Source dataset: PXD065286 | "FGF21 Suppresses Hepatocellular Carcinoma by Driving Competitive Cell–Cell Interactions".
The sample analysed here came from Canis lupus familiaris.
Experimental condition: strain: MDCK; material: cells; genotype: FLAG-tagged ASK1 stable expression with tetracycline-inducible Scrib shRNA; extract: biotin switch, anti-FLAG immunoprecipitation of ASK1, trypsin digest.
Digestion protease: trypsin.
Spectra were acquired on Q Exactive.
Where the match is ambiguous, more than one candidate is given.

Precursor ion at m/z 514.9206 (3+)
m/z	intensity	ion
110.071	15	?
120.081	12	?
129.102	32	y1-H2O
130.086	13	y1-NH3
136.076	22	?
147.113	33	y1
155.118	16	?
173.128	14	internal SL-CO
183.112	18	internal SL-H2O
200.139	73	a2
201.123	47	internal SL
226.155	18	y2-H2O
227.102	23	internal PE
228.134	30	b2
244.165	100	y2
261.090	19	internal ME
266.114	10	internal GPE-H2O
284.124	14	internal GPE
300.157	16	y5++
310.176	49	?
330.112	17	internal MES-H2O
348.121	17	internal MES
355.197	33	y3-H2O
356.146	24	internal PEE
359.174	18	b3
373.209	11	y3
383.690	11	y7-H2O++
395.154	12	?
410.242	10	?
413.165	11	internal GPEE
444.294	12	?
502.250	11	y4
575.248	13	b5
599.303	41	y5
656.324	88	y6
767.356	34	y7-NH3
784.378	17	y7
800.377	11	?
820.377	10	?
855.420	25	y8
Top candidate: NLMESLAQGPEEPK
Certainty: almost certain
Formula: C65H107N17O24S
Bonds covered: 11 of 13
Source protein: mitogen-activated protein kinase kinase kinase (MAP3K5, A0A8C0M897)
Location: 1060-1073
Measured neutral mass: 1541.740 Da
Stretches of unproven order: N1-L2, E4-S5